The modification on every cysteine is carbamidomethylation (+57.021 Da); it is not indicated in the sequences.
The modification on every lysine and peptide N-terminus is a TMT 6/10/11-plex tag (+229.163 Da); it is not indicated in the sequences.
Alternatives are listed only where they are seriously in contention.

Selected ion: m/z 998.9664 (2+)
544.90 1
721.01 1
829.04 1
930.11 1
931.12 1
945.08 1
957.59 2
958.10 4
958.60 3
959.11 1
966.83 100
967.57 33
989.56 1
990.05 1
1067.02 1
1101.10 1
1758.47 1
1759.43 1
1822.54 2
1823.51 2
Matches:
1. GEQ(+0.98)GFM(+15.99)GNTGPTGAVGDR | 60%
2. GEQGFM(+15.99)GN(+0.98)TGPTGAVGDR | 15%
Observed mass: 1995.918 Da
Fragment ions (first sequence): 1822.54 = b(17), 1823.51 = b(17) iso1

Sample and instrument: The biological material was derived from Homo sapiens. Sample conditions: material: lens capsule; fraction: 17% acetonitrile elution step. The proteins underwent trypsin digestion. Instrument used: Orbitrap Fusion. Fragmentation used: CID. Expect fragment mass errors of up to 0.5 m/z.